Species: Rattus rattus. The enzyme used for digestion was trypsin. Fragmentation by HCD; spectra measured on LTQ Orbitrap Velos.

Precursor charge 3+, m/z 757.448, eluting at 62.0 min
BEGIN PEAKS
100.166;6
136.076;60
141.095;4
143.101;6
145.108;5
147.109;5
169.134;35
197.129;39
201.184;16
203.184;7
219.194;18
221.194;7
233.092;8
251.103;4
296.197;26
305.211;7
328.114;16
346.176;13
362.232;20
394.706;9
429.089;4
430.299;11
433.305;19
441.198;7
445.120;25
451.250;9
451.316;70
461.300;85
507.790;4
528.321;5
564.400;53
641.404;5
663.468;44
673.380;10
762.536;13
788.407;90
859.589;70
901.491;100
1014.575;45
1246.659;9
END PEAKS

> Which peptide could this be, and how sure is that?
(itraq8)-GVPDDLLYSFPVVIK(itraq8)
P(correct): 99%

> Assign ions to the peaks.
136.076 (Y immonium), 169.134 (int VP-CO), 197.129 (int VP), 233.092 (int YS-H2O), 251.103 (int YS), 296.197 (int PVV), 305.211 (intact tag), 328.114 (int PDD), 362.232 (b1), 430.299 (y5^2), 433.305 (a2), 441.198 (int PDDL), 451.316 (y1), 461.300 (b2), 564.400 (y2), 663.468 (y3), 673.380 (b4), 762.536 (y4), 788.407 (b5), 859.589 (y5), 901.491 (b6), 1014.575 (b7), 1246.659 (b9-H2O)

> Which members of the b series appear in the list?
b1, b2, b4, b5, b6 and b7.

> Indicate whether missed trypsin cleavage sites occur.
None present.

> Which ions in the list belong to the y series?
y1, y2, y3, y4 and y5.

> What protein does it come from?
Malate dehydrogenase, cytoplasmic (Mdh1, O88989, Rattus norvegicus), residues 279 to 293.